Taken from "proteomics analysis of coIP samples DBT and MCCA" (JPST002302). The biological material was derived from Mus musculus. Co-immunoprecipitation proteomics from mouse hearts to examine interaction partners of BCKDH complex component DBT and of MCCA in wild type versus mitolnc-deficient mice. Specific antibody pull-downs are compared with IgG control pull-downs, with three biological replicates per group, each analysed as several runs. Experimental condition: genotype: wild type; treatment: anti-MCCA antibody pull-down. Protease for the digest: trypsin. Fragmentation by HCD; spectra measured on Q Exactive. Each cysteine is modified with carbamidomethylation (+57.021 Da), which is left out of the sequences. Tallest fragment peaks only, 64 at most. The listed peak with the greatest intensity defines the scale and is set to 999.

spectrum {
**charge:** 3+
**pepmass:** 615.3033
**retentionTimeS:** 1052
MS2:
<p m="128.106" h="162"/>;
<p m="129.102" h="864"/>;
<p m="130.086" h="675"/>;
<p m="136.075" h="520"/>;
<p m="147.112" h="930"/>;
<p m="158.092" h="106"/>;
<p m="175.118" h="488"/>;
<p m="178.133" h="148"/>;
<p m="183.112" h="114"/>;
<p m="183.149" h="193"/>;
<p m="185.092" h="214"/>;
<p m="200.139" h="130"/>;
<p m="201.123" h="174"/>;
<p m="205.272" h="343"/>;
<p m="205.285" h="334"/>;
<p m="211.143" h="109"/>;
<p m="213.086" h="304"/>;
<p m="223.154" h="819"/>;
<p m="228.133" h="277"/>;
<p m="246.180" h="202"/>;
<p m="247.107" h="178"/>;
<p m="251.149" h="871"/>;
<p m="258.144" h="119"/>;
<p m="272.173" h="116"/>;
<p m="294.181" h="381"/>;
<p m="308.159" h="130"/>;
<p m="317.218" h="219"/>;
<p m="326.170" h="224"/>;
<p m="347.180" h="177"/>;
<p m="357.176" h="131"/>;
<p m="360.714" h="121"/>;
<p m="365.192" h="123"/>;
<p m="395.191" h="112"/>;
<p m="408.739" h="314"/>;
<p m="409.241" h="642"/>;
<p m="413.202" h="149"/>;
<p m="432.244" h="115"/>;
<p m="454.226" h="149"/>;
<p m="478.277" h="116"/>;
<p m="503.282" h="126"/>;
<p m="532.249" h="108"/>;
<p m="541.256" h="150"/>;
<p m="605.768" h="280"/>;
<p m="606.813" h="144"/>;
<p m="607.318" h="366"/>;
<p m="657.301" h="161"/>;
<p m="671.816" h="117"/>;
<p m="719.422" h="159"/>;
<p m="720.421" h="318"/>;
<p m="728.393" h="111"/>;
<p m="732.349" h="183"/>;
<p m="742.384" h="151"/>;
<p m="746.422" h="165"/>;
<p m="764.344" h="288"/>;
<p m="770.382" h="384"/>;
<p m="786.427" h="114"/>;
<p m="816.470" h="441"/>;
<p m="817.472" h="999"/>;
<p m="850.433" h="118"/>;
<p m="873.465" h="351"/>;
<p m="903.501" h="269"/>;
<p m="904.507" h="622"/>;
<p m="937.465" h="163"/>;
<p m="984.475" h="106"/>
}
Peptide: HLNLEYHSSM(ox)IADAVK (99%)
Modified residues: oxidation on M10; Chemical formula: C80H126N22O26S; Monoisotopic mass: 1842.8934 Da; Error: -2.9 ppm; Precursor neutral mass: 1842.888 Da
Annotation:
147.112	y1
251.149	b2
129.102	y1-H2O
223.154	a2
130.086	y1-NH3
136.075	immonium Y
770.382	b6
607.318	b5
873.465	y9-CH4SO
764.344	b13++
605.768	b10-H2O++
317.218	y3
246.180	y2
347.180	b3-H2O
937.465	y9
742.384	a6
541.256	b9++
454.226	b7++
357.176	internal-NLE
503.282	y5
365.192	b3
850.433	y8
478.277	b4
432.244	y4
532.249	b9-H2O++
Further peaks fit a co-eluting peptide: DPISPPGPPVPR [z=2] - y1 175.118, b2 213.086, y2 272.173, b3 326.170, b4 413.202, y7 719.422, y8 816.470, y9 903.501